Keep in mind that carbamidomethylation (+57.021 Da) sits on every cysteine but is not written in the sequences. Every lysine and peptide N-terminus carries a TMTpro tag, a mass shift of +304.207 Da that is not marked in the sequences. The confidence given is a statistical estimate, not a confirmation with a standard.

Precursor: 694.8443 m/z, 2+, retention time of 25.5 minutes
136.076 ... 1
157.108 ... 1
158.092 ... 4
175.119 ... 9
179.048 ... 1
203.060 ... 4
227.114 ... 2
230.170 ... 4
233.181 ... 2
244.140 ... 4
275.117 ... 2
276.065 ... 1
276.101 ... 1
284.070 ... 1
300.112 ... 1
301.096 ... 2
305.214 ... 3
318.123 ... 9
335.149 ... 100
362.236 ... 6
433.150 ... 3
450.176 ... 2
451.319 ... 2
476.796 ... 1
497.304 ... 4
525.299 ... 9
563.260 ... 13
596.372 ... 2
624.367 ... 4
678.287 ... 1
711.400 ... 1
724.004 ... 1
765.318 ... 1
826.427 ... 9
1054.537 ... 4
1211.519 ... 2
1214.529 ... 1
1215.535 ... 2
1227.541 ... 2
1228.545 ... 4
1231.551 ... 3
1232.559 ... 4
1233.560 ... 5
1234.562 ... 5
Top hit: GYVSDIDCR, very strong
PTMs: only the fixed ones; Calculated mass: 1387.6727 Da; Error: +1.0 ppm; Share of listed intensity explained: 78%; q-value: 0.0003; Protein: Glutamate--cysteine ligase catalytic subunit (Gclc, P19468)
Fragment annotation:
imm Y 136.076
y1-H2O 157.108
y1-NH3 158.092
y1 175.119
int(DC) 276.065
cleaved tag 305.214
y2-NH3 318.123
y2 335.149
b1 362.236
y3-NH3 433.150
y3 450.176
a2 497.304
b2 525.299
y4 563.260
a3 596.372
b3 624.367
y5 678.287
b4 711.400
y6 765.318
b5 826.427
b7 1054.537

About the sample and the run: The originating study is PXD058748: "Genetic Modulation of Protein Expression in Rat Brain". In terms of species, the sample is from Rattus norvegicus. Recorded for this sample: material: whole brain. The digestion used trypsin. Fragmentation by HCD; spectra measured on Orbitrap Fusion.